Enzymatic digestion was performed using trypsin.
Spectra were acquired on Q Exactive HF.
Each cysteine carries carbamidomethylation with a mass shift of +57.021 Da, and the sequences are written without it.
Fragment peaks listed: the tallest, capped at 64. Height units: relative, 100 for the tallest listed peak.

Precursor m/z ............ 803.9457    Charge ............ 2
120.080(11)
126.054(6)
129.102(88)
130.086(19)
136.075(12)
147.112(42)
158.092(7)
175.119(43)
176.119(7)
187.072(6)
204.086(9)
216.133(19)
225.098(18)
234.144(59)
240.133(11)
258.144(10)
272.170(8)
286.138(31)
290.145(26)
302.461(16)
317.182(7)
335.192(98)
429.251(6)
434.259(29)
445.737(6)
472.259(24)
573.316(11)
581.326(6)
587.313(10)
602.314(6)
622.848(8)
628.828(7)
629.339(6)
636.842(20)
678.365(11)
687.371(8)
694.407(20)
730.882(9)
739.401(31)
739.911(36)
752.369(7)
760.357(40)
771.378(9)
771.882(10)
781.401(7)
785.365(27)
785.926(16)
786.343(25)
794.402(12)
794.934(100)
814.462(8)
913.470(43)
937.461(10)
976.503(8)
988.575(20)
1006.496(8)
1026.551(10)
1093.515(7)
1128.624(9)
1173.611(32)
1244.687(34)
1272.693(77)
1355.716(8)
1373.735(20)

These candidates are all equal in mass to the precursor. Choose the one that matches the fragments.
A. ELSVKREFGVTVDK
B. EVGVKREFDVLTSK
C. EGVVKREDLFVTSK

EGVVKREDLFVTSK (C).

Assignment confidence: confident
Ion assignments:
120.080  immonium F
129.102  y1-18
130.086  y1-17
147.112  y1
187.072  b2
216.133  y2-18
234.144  y2
258.144  a3
286.138  b3
317.182  y3-18
335.192  y3
434.259  y4
581.326  y5
587.313  b10(2+)
636.842  b11(2+)
678.365  b12-18(2+)
687.371  b12(2+)
694.407  y6
730.882  b13(2+)
794.934  prec-18(2+)
913.470  b8
1026.551  b9
1173.611  b10
1244.687  a11
1272.693  b11
1355.716  b12-18
1373.735  b12